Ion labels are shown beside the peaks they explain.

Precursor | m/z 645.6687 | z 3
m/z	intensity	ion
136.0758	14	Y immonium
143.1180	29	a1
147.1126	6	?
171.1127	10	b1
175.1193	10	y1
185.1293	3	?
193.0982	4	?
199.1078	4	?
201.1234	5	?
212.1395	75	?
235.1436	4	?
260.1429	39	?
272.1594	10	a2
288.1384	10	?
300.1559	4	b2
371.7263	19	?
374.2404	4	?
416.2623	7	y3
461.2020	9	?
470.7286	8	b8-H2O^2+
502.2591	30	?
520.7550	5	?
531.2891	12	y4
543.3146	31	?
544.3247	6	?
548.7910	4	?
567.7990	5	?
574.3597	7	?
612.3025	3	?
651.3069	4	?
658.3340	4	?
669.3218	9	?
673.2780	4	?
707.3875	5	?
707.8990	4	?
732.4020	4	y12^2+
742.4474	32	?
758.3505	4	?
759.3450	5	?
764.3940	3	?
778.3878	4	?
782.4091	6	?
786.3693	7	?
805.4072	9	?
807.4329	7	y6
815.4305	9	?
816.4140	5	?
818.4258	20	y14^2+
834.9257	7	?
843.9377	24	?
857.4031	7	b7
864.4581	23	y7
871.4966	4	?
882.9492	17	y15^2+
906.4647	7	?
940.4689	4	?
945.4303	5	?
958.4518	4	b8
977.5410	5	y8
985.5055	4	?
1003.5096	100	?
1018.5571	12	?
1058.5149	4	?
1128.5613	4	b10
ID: [Carbamidomethyl]-LEGDRQTTLGYIDQLR (fairly confident)
Mods: carbamidomethylation on the N-terminus | Molecular formula: C82H135N25O29 | Mass error: -0.8 ppm | Matched intensity: 26%

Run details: Experimental condition: organism: Synechococcus; treatment: cyanophage infection. Digestion: trypsin. Instrument: Q Exactive; fragmentation: HCD.